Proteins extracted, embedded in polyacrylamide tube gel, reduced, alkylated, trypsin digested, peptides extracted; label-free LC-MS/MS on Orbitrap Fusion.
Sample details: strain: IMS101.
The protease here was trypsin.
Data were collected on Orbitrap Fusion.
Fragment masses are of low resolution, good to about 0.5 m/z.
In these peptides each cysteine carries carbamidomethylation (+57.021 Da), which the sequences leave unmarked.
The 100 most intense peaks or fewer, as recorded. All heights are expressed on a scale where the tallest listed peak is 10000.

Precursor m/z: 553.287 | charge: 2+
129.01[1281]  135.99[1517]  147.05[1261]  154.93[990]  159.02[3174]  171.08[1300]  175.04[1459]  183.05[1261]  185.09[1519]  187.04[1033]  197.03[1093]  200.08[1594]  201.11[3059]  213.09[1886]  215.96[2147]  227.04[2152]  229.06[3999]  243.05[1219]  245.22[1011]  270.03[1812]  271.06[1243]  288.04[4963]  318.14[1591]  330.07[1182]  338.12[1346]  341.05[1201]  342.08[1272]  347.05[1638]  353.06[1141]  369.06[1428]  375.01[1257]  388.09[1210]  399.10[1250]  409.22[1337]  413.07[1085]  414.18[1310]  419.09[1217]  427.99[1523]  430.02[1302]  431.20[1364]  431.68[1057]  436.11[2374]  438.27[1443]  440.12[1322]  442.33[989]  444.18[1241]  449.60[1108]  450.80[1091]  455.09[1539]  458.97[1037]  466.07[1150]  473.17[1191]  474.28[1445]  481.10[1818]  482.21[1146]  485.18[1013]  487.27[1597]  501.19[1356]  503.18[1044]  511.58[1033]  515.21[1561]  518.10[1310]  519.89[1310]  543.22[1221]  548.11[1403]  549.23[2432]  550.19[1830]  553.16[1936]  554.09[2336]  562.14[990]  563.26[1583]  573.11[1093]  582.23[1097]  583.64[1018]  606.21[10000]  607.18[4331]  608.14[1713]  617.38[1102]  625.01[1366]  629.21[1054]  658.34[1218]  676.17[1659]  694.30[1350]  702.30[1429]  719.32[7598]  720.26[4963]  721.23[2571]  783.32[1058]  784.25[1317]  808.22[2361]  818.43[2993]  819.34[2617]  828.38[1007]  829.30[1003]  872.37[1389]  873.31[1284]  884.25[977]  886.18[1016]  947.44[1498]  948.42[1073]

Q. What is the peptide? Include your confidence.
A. TGEVIGLTCR
Conf.: 99%

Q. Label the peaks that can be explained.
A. 606.21 is y5; 719.32 is y6; 288.04 is b3; 607.18 is y5 isotope; 159.02 is b2; 818.43 is y7; 549.23 is y4; 436.11 is y3; 270.03 is b3-H2O; 947.44 is y8; 175.04 is y1; 702.30 is y6-NH3; 369.06 is b4-H2O; 419.09 is y3-NH3; 948.42 is y8 isotope

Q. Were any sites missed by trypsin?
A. Missed sites: 0.

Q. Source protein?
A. Single-stranded nucleic acid binding R3H (Tery_3015, Q110A4), residues 95 to 104.

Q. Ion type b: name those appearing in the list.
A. b2 and b3.

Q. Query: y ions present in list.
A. y1, y3, y4, y5, y6, y7 and y8.